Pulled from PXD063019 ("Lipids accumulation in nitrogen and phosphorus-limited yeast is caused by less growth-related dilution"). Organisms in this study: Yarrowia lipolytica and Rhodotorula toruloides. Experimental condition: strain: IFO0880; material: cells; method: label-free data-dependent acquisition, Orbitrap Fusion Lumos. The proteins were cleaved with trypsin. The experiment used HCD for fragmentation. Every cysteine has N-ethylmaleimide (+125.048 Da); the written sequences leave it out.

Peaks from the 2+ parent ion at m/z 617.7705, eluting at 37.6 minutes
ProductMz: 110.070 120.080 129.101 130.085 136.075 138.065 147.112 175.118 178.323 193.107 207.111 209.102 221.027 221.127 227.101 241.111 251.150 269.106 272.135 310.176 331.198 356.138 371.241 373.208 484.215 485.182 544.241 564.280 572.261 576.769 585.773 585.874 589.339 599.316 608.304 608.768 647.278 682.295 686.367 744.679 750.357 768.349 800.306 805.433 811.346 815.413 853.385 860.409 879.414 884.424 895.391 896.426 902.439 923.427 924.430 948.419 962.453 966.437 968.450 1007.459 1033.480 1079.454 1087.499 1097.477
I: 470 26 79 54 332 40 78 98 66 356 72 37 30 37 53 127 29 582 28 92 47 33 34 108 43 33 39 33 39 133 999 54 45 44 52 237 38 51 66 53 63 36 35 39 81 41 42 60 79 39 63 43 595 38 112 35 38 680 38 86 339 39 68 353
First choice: HMSEWELM(ox)R - 99%
Formula: C52H79N15O16S2
Theoretical neutral mass: 1233.5271 Da
Precursor mass error: -0.5 ppm
Bond coverage: 7 of 8
Observed mass: 1233.526 Da
Order not fixed by the main ion series: L7-M8
Labelled peaks: 585.773 p-64(2+), 966.437 y7, 902.439 y7-64, 269.106 b2, 110.070 imm H, 1097.477 y8, 1033.480 y8-64, 608.768 p-18(2+), 241.111 a2, 175.118 y1, 879.414 y6, 750.357 y5, 895.391 b7-18, 1079.454 y8-18, 800.306 b6, 948.419 y7-18, 371.241 y3-64, 564.280 y4, 485.182 b4, 356.138 b3